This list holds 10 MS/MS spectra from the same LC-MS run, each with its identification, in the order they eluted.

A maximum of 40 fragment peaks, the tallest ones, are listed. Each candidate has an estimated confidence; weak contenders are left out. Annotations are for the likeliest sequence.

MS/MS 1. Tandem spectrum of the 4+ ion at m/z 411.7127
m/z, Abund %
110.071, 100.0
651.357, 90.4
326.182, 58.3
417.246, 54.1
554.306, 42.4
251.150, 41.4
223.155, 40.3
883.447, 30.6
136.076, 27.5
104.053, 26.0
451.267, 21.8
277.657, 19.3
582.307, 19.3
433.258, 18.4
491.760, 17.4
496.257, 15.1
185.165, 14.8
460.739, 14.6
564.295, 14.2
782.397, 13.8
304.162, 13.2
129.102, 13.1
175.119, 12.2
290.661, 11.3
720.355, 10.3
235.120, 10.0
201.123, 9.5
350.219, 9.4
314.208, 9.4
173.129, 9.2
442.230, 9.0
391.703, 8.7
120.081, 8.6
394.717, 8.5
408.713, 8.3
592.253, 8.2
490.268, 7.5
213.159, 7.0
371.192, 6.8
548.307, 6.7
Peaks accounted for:
mz,ion
592.253,y5
720.355,y6 +K
460.739,y8 2+ +SL
496.257,y9 2+ +A
490.268,b4
129.102,y1-H2O
408.713,y7-NH3 2+
120.081,F immonium
136.076,Y immonium
Candidate sequences: {"FKDVYASLKDNESK": "90%"}
Mods: none | Theoretical neutral mass: 1642.8203 Da | Mass error: +0.9 ppm | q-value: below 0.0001 | Order taken from the database: F1-V4, S7-L8, D10-K14
Another precursor seems to contribute: HLVTMPHIER, charge 3, m/z 411.56; its peaks: y1 175.119, b2 251.150, y2 304.162, b3 350.219, y3 417.246, b4 451.267, y4 554.306, b5 582.307, y5 651.357, y6 782.397, y7 883.447

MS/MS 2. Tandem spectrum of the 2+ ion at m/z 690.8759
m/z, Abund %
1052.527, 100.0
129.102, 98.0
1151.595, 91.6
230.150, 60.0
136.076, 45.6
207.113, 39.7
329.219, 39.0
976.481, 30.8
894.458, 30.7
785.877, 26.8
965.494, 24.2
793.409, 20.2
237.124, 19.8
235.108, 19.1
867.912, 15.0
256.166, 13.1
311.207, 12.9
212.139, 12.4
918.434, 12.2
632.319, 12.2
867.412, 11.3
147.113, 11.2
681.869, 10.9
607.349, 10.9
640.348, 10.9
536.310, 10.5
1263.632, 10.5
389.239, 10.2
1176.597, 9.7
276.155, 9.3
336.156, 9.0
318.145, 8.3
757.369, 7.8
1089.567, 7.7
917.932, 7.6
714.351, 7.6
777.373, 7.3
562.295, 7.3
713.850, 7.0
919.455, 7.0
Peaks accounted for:
mz,ion
147.113,y1 +K
276.155,y2 +E
389.239,y3 +L
536.310,y4 +F
607.349,y5 +A
793.409,y7 +GE
894.458,y8 +T
965.494,y9 +A
1052.527,y10 +S
1151.595,y11 +V
640.348,y12 2+ +K
230.150,b2 +TK
329.219,b3 +V
129.102,y1-H2O
212.139,b2-H2O
311.207,b3-H2O
757.369,b8-NH3
681.869,p-H2O 2+
Candidate sequences: {"TKVSATGEAFLEK": "99%"}
Mods: none | Theoretical neutral mass: 1379.7296 Da | Mass error: +5.5 ppm | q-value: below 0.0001 | Order taken from the database: G7-E8
Another precursor seems to contribute: AYTYGSYSSIGNDKNSVSR, charge 3, m/z 690.33; its peaks: b2 235.108, b3 336.156, y5 562.295, y8 919.455, y9 976.481, y10 1089.567, y11 1176.597, y12 1263.632

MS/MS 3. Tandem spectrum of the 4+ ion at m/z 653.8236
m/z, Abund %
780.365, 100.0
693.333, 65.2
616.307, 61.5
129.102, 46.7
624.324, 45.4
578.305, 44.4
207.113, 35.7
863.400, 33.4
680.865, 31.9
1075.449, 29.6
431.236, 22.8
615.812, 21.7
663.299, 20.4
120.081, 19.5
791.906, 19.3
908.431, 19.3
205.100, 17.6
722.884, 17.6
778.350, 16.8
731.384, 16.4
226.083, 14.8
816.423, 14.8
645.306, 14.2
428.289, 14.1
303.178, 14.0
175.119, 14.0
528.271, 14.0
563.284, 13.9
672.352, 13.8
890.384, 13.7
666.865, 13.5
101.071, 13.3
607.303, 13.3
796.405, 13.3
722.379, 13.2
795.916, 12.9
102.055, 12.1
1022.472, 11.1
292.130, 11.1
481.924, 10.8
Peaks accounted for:
mz,ion
175.119,y1 +R
303.178,y2 +Q
431.236,y3 +Q
578.305,y4 +F
693.333,y5 +D
780.365,y6 +S
908.431,y7 +Q
1022.472,y8 +N
563.284,b5
624.324,b12 2+
680.865,b13 2+ +I
731.384,b14 2+ +T
795.916,b15 2+ +E
615.812,b12-NH3 2+
672.352,b13-NH3 2+
722.379,b14-H2O 2+
101.071,Q immonium
102.055,E immonium
120.081,F immonium
722.884,b14-H2O 2+ M+1
Candidate sequences: {"KFSEAGKANSLNITENQSDFQQR": "99%"}
Mods: none | Theoretical neutral mass: 2611.2627 Da | Mass error: +1.0 ppm | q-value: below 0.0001 | Order taken from the database: K1-A5, G6-N12

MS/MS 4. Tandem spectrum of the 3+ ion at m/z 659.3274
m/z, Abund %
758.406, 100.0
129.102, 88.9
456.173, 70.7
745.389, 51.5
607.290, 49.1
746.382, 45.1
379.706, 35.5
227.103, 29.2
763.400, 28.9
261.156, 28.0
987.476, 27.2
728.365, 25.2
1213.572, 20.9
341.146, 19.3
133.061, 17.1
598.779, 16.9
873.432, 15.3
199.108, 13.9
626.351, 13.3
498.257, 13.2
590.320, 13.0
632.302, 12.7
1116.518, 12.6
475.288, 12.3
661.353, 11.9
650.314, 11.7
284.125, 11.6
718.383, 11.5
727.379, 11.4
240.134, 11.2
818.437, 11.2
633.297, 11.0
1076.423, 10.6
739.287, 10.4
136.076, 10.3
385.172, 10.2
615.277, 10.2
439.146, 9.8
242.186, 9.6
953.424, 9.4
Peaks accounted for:
mz,ion
133.061,y1 +N
261.156,y2 +K
475.288,y4 +TL
590.320,y5 +D
661.353,y6 +A
758.406,y7 +P
379.706,y7 2+
873.432,y8 +D
987.476,y9 +N
1116.518,y10 +E
1213.572,y11 +P
607.290,y11 2+
650.314,b5
763.400,b6 +L
598.779,y11-NH3 2+
240.134,b2-NH3
632.302,b5-H2O
745.389,b6-H2O
199.108,internal-PE-CO
227.103,internal-PE
242.186,internal-LK
284.125,internal-DPA
341.146,internal-PEN
385.172,internal-PADT
456.173,internal-PEND
498.257,internal-PADTL
626.351,internal-PADTLK
136.076,Y immonium
Candidate sequences: {"QKEYTLPENDPADTLKN": "99%"}
Mods: none | Theoretical neutral mass: 1974.9535 Da | Mass error: +3.5 ppm | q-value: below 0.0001 | Order taken from the database: Q1-T5, T14-L15

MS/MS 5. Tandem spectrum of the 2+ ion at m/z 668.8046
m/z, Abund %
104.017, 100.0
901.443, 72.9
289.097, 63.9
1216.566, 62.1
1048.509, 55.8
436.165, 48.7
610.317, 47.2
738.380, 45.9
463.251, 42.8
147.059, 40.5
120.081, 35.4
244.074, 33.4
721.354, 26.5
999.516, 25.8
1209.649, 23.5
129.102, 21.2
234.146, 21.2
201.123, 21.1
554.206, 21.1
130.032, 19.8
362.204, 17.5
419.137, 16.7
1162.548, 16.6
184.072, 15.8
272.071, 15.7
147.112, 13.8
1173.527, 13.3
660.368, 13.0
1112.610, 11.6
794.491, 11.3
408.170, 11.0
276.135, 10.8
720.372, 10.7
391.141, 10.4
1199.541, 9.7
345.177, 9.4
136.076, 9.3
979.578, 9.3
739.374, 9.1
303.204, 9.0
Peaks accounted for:
mz,ion
147.112,y1 +K
234.146,y2 +S
362.204,y3 +Q
463.251,y4 +T
610.317,y5 +F
738.380,y6 +Q
901.443,y7 +Y
1048.509,y8 +F
1162.548,y9 +N
289.097,b2 +C[+71.0371]N
436.165,b3 +F
129.102,y1-H2O
345.177,y3-NH3
720.372,y6-H2O
721.354,y6-NH3
272.071,b2-NH3
419.137,b3-NH3
147.059,a1
408.170,a3
276.135,internal-QF
120.081,F immonium
136.076,Y immonium
Candidate sequences: {"C[+71.0371]NFYQFTQSK": "90%"}

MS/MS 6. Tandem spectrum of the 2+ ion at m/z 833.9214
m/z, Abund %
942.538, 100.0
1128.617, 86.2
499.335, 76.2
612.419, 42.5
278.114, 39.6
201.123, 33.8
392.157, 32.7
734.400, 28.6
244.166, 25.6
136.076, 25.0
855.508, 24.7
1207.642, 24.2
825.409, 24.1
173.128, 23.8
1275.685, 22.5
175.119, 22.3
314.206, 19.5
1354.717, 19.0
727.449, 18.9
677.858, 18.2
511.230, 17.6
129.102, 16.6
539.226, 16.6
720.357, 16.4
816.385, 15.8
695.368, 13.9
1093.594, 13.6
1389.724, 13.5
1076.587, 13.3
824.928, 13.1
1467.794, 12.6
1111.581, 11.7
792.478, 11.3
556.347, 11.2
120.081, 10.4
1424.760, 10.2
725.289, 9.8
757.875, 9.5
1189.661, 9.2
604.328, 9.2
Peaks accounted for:
mz,ion
175.119,y1 +R
499.335,y4 +PVK
612.419,y5 +I
727.449,y6 +D
855.508,y7 +Q
942.538,y8 +S
1128.617,y9 +W
1275.685,y10 +F
1389.724,y11 +N
695.368,y11 2+
278.114,b2 +YN
392.157,b3 +N
539.226,b4 +F
1111.581,y9-NH3
511.230,a4
825.409,p-NH3 2+
120.081,F immonium
136.076,Y immonium
Candidate sequences: {"YNNFWSQDIPVKR": "99%"}
Mods: none | Theoretical neutral mass: 1665.8263 Da | Mass error: +1.1 ppm | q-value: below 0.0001 | Order taken from the database: Y1-N2, P10-K12
Another precursor seems to contribute: TVLFNSDVHVGLAAPK, charge 2, m/z 834.46; its peaks: b2 201.123, y2 244.166, b3 314.206, y6 556.347, y8 792.478, y11 1093.594, y12 1207.642, y13 1354.717, b14 1424.760, y14 1467.794

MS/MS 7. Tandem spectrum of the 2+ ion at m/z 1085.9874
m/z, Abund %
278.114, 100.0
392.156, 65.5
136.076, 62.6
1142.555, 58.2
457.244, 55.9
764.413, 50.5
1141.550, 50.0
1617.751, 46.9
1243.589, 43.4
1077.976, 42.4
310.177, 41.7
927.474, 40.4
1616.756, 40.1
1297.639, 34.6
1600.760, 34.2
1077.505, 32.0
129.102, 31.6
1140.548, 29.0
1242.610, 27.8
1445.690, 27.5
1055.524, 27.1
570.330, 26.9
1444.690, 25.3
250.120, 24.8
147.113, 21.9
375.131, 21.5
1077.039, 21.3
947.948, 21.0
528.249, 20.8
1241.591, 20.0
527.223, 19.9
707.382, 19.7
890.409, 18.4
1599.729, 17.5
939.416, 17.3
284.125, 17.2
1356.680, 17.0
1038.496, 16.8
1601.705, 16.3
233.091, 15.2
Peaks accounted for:
mz,ion
147.113,y1 +K
310.177,y2 +Y
457.244,y3 +F
570.330,y4 +L
707.382,y5 +H
764.413,y6 +G
927.474,y7 +Y
1055.524,y8 +Q
1297.639,y10 +NQ
1444.690,y11 +F
1616.756,y13 +GD
890.409,y14 2+ +Y
278.114,b2 +YN
392.156,b3 +N
129.102,y1-H2O
1038.496,y8-NH3
1599.729,y13-NH3
375.131,b3-NH3
250.120,a2
136.076,Y immonium
1445.690,y11 M+1
1617.751,y13 M+1
Candidate sequences: {"YNNYGDFNQQYGHLFYK": "99%"}
Mods: none | Theoretical neutral mass: 2169.9545 Da | Mass error: +2.7 ppm | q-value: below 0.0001 | Order taken from the database: Y1-N2, G5-D6, N8-Q9

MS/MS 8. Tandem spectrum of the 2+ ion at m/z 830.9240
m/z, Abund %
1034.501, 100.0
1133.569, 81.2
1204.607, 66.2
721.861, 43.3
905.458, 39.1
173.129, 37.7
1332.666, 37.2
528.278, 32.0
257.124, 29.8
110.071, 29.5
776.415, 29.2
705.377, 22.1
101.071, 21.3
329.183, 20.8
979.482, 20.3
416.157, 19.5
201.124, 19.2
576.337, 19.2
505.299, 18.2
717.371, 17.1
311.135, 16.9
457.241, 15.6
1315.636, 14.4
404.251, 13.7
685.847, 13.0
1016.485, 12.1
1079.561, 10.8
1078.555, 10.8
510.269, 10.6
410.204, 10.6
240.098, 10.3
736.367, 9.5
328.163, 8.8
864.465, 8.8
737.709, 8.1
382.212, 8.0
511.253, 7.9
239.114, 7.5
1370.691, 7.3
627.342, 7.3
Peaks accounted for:
mz,ion
404.251,y4
505.299,y5 +T
576.337,y6 +A
705.377,y7 +E
776.415,y8 +A
905.458,y9 +E
1034.501,y10 +E
1133.569,y11 +V
1204.607,y12 +A
1332.666,y13 +Q
201.124,b2 +SI
329.183,b3 +Q
457.241,b4 +Q
528.278,b5 +A
627.342,b6 +V
1016.485,y10-H2O
1315.636,y13-NH3
721.861,y14-H2O 2+
510.269,b5-H2O
511.253,b5-NH3
173.129,a2
257.124,internal-QQ
328.163,internal-QQA
101.071,Q immonium
Candidate sequences: {"SIQQAVEEAEATSGLK": "99%"}
Mods: none | Theoretical neutral mass: 1659.8315 Da | Mass error: +1.1 ppm | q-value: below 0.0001 | Order taken from the database: S1-I2, S13-K16

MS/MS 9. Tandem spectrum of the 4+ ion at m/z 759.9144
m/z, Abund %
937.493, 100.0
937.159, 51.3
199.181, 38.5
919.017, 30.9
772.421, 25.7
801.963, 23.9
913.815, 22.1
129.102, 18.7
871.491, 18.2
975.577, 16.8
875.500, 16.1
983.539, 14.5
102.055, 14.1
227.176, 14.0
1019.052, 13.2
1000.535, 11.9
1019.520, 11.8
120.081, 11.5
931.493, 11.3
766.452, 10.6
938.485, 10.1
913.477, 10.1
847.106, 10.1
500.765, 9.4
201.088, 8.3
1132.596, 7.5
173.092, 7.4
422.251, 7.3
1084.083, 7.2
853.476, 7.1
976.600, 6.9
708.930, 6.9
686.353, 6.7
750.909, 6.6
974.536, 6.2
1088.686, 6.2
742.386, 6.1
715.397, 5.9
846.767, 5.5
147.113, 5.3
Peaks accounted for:
mz,ion
147.113,y1 +K
1088.686,y9
708.930,y12 2+ +SQL
766.452,y13 2+ +D
801.963,y14 2+ +A
875.500,y15 2+ +F
919.017,y16 2+ +S
983.539,y17 2+ +E
1019.052,y18 2+ +A
715.397,b7
772.421,b8 +G
871.491,b9 +V
1000.535,b10 +E
500.765,b10 2+
129.102,y1-H2O
974.536,y17-H2O 2+
853.476,b9-H2O
102.055,E immonium
120.081,F immonium
Candidate sequences: {"GSLKTLDGVEAESFADSQLIFNKVNILK": "90%"}
Mods: none | Theoretical neutral mass: 3035.6179 Da | Mass error: +3.5 ppm | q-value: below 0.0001 | Order taken from the database: G1-D7, S17-L19, I20-L27

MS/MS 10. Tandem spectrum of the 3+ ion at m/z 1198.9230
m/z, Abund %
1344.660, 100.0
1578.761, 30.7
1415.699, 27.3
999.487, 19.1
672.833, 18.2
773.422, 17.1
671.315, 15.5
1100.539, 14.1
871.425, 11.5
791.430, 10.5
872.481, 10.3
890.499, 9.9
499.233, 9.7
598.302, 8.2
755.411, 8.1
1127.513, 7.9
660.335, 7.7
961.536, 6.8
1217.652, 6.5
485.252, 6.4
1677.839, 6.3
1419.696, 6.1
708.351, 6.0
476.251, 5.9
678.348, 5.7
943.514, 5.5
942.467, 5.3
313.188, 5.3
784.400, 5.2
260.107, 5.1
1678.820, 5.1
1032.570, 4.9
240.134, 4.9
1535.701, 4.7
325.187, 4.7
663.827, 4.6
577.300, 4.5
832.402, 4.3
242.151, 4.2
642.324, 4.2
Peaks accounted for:
mz,ion
485.252,y3 +YFR
671.315,y5 +GE
784.400,y6 +I
871.425,y7 +S
942.467,y8 +A
999.487,y9 +G
1100.539,y10 +T
1344.660,y12 +PF
672.833,y12 2+
1415.699,y13 +A
708.351,y13 2+
1578.761,y14 +Y
1677.839,y15 +V
242.151,b3 +GAL
313.188,b4 +A
476.251,b5 +Y
577.300,b6 +T
678.348,b7 +T
791.430,b8 +I
890.499,b9 +V
961.536,b10 +A
1032.570,b11 +A
1217.652,b13 +NA
663.827,y12-H2O 2+
660.335,b7-H2O
773.422,b8-H2O
872.481,b9-H2O
240.134,internal-PAA
260.107,internal-MQ
499.233,internal-PAAMQ
598.302,internal-PAAMQV
Candidate sequences: {"GALAYTTIVAANASDPAAMQVYAPFTGASIGEYFR": "99%"}
Mods: none | Theoretical neutral mass: 3593.7501 Da | Mass error: -0.8 ppm | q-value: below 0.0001 | Order taken from the database: G1-L3, N12-A13, S14-Q20, P24-F25, G31-E32, Y33-R35

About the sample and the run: Species in the dataset: Cellulophaga lytica and Pseudosulfitobacter pseudonitzschiae. The sample: material: cells from agar colonies; medium: RMAR agar (1.2% agar). Digestion of the proteins employed trypsin. For these measurements the instrument was Orbitrap Exploris 480 and fragmentation was done by HCD.